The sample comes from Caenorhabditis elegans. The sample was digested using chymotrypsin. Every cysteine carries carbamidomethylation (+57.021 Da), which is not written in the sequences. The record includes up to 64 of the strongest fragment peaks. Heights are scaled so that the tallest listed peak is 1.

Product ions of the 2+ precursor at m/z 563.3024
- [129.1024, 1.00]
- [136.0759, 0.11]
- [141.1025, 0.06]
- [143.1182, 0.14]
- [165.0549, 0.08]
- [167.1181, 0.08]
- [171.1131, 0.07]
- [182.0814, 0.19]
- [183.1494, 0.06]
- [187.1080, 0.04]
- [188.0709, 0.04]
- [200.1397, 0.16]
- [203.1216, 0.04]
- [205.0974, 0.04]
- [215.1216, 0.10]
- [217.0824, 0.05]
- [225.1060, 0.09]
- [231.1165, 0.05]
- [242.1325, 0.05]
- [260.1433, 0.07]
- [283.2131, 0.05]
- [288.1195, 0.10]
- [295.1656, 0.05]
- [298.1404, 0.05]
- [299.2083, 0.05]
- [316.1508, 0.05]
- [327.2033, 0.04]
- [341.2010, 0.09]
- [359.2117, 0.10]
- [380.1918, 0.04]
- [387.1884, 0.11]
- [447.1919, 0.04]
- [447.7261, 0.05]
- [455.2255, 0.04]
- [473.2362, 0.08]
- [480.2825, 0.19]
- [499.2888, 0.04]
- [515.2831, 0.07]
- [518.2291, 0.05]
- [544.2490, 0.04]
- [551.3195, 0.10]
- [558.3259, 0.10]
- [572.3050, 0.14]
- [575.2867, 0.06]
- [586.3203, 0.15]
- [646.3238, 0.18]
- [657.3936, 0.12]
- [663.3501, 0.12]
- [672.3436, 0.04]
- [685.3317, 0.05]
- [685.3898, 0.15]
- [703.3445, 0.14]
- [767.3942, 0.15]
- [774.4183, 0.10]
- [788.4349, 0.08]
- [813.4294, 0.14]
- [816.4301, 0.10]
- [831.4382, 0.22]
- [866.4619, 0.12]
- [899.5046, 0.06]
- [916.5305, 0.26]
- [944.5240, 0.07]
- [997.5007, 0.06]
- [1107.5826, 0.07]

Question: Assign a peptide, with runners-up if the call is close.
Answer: KMVSEAKGIY [99%]

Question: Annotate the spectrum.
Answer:
y1: 182.08
y2: 295.17
y4: 480.28
y5: 551.32
y7: 767.39
y8: 866.46
y9: 997.50
b2: 260.14
b3: 359.21
b5: 575.29
b6: 646.32
b7: 774.42
b8: 831.44
b9: 944.52
b2-H2O: 242.13
b3-H2O: 341.20
b8-H2O: 813.43
a9: 916.53
int. SEA: 288.12
int. VSE-H2O: 298.14
int. KGI: 299.21
int. VSE: 316.15
int. VSEA: 387.19
int. MVSE: 447.19
imm. Y: 136.08

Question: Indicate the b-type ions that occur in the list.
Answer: b2, b3, b5, b6, b7, b8 and b9.

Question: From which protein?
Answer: Synaptonemal complex protein 4 (syp-4, Q9N5K3), residues 50 to 59.